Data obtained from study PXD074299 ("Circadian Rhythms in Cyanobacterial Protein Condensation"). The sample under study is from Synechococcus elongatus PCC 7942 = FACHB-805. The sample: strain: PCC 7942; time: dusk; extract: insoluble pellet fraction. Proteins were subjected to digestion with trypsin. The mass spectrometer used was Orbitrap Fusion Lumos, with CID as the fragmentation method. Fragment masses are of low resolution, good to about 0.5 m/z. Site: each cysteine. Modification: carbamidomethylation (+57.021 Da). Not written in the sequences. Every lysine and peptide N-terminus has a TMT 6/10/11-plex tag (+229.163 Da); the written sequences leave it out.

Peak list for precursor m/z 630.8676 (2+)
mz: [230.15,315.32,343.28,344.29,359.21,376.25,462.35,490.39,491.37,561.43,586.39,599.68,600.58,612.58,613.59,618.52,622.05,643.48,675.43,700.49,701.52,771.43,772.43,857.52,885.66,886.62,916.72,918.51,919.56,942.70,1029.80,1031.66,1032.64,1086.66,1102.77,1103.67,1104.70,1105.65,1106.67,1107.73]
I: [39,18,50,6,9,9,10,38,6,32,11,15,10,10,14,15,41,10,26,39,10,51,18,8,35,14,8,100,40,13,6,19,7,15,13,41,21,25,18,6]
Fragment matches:
m/z 376.25: y4
m/z 586.39: y6 +PI
m/z 643.48: y7 +G
m/z 700.49: y8 +G
m/z 771.43: y9 +A
m/z 918.51: y10 +F
m/z 343.28: b1 +L
m/z 490.39: b2 +F
m/z 561.43: b3 +A
m/z 618.52: b4 +G
m/z 675.43: b5 +G
m/z 885.66: b7 +PI
m/z 942.70: b8 +G
m/z 1029.80: b9 +S
m/z 1086.66: b10 +G
m/z 359.21: y4-NH3
m/z 315.32: a1
m/z 462.35: a2
m/z 857.52: a7
m/z 622.05: p-H2O++
m/z 491.37: b2 isotope
m/z 701.52: y8 isotope
m/z 886.62: b7 isotope
m/z 919.56: y10 isotope
Candidate: LFAGGPIGSGR
ID confidence: almost certain
Modified residues: only the fixed ones
Formula: C54[13C]4H94N15[15N]O15
Error: +1.4 ppm
Matched intensity: 69%
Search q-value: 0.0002
Protein match: Cell division inhibitor (SEA0049, Q8GIS3)
Position in protein: 183-193
Order not fixed by the main ion series: P6-I7